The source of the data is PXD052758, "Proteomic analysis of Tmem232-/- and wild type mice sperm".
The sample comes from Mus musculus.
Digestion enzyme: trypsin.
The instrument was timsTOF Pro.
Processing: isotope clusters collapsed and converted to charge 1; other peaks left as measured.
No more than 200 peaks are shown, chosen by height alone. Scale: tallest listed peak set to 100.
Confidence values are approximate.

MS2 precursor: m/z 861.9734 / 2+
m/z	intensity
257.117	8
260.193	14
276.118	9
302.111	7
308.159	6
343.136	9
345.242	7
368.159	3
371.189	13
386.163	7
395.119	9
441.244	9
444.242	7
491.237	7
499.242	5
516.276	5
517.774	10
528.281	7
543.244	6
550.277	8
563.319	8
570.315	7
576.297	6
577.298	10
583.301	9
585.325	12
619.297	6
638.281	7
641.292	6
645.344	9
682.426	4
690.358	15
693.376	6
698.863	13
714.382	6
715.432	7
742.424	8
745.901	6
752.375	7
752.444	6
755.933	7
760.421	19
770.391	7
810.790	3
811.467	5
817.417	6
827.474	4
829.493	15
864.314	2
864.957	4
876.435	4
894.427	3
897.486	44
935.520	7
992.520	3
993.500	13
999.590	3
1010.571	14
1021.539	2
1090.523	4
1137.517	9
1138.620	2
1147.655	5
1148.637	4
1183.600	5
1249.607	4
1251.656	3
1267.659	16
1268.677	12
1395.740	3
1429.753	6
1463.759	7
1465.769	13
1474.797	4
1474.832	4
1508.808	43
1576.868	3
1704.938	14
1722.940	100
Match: TLLQEQLHALSNDIK
Conf.: 99%
Next best: none
PTMs: none
Precursor mass error: +0.6 ppm
Explained intensity: 41%
Protein match: WD repeat-containing protein 11 (Wdr11, Q8K1X1)
Residues: 884-898
Observed mass: 1721.932 Da
Peaks accounted for:
mz,ion
260.193,y2
576.297,y5
585.325,b5
742.424,y7-H2O
745.901,y13-H2O++
760.421,y7
897.486,y8
1010.571,y9
1138.620,y10
1147.655,b10
1267.659,y11
1395.740,y12
1463.759,b13
1508.808,y13
1722.940,parent